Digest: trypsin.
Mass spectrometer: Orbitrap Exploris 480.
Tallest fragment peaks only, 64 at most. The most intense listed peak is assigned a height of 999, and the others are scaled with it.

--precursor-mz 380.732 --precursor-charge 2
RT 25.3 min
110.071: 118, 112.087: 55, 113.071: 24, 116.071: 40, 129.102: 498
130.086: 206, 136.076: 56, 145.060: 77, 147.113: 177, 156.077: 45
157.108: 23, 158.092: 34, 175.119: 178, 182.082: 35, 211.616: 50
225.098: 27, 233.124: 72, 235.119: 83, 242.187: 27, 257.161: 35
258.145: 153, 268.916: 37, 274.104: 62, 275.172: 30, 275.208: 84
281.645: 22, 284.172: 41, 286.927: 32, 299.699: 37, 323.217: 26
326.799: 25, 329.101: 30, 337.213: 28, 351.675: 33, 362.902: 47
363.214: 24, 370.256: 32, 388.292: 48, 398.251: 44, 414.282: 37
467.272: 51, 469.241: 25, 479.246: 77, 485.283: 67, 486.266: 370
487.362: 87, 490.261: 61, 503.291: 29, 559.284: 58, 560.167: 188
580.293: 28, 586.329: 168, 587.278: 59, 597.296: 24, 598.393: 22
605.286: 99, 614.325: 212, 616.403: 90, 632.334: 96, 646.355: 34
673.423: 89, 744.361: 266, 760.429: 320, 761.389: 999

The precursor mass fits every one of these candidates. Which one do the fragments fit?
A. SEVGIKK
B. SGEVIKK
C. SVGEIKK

The answer is B. Matched ions (b and y): 5 for A, 9 for B and 5 for C.

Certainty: 0.99
Ion assignments: 147.113 = y(1) | 275.208 = y(2) | 388.292 = y(3) | 487.362 = y(4) | 616.403 = y(5) | 673.423 = y(6) | 337.213 = y(6)^2 | 145.060 = b(2) | 274.104 = b(3) | 129.102 = y(1)-H2O | 130.086 = y(1)-NH3 | 598.393 = y(5)-H2O | 299.699 = y(5)-H2O^2